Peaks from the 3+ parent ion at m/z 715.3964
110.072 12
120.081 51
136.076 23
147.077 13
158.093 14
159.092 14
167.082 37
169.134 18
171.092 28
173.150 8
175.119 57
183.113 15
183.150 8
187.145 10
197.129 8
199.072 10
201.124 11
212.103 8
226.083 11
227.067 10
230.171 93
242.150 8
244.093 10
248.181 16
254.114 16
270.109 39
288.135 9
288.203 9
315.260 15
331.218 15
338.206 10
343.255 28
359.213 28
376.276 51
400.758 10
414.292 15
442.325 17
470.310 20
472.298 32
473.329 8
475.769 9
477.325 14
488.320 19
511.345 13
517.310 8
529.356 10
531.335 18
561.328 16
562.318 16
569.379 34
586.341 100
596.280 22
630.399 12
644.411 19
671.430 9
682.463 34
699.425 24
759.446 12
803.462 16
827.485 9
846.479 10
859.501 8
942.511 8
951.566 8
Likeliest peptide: [+229.1629]-EINLQDTLENTGVSLIR
Certainty: secure, 99%
Competing matches: none close
Elemental formula: C89[13C]4H159N24[15N]O32
Calculated monoisotopic mass: 2143.1688 Da
Error: -0.6 ppm
Bonds covered: 11 of 16
From protein: Chaperonin GroEL, chloroplastic (groEL, Q4G3D5)
Location: 59-75
Species: Emiliania huxleyi
Measured neutral mass: 2143.167 Da
Residues the ladder does not order: T7-E9, N10-T11, G12-V13, S14-L15
Peak labels: y1 at 175.119 | y2 at 288.203 | y4 at 488.320 | y6 at 644.411 | y8 at 859.501 | b1 at 359.213 | b2 at 472.298 | b3 at 586.341 | b4 at 699.425 | b5 at 827.485 | b6 at 942.511 | y1-NH3 at 158.093 | y4-H2O at 470.310 | y5-H2O at 569.379 | a1 at 331.218 | a4 at 671.430 | cleaved tag at 230.171

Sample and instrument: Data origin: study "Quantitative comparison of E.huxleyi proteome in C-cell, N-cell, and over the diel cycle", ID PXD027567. The origin of the sample is Emiliania huxleyi. Cleavage enzyme: trypsin. MS/MS on Q Exactive HF, fragmentation by HCD.